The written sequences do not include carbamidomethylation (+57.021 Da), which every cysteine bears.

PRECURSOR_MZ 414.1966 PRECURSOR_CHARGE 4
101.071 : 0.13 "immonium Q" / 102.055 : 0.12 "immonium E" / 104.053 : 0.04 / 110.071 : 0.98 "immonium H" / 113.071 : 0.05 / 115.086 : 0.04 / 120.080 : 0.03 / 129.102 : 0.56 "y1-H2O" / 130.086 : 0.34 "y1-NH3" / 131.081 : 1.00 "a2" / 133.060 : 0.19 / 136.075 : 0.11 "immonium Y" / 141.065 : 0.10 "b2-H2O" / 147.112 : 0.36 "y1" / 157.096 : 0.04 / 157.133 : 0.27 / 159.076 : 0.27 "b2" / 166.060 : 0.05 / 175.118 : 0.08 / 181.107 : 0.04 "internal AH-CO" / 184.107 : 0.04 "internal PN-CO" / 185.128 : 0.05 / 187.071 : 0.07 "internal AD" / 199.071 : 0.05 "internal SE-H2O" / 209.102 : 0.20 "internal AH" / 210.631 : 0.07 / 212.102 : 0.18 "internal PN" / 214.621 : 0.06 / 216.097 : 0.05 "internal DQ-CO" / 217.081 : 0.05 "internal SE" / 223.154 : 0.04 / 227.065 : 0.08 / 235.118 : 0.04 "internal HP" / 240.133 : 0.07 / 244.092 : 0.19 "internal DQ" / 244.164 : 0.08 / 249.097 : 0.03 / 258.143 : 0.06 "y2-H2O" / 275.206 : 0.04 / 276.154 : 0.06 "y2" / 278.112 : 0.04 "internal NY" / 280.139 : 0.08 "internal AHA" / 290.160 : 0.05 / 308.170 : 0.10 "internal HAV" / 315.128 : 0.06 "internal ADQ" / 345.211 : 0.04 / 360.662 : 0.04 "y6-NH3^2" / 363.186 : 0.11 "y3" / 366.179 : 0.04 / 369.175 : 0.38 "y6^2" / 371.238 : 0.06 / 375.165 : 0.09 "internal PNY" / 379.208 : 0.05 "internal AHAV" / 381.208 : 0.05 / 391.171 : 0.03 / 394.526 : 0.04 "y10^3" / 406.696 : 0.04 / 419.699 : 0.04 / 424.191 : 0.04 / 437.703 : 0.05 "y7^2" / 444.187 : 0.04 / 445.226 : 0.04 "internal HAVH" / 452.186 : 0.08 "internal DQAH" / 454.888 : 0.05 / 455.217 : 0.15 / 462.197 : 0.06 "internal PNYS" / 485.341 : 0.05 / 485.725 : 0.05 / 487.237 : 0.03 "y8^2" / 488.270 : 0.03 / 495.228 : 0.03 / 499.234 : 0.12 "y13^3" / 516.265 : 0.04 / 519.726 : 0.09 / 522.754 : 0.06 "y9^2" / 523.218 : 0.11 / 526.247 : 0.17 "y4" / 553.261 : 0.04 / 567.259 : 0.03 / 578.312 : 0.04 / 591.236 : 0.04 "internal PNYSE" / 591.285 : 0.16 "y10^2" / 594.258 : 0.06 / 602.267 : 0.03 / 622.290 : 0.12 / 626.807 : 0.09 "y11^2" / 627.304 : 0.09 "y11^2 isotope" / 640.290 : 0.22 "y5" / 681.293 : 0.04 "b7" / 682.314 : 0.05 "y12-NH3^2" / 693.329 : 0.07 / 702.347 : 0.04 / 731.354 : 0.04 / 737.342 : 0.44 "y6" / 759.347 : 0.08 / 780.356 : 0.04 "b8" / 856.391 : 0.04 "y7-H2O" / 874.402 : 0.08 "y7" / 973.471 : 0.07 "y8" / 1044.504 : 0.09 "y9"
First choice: SADQAHAVHPNYSEK (0.99)
Chemical formula: C70H104N22O25
Monoisotopic mass: 1652.7543 Da
Mass error: +1.8 ppm
Explained intensity: 73%
Source protein: Aspartyl aminopeptidase (LOC116295452, A0A6P8HRV8)
Cleavage: one end was not made by the enzyme
Stretches of unproven order: S1-A2, D3-Q4

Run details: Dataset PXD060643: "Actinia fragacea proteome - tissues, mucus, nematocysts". Sample organism: Actinia fragacea. Conditions of this sample: extract: SDT buffer protein extract, trypsin digest. The proteins were cleaved with trypsin. Mass spectrometer used: Q Exactive HF.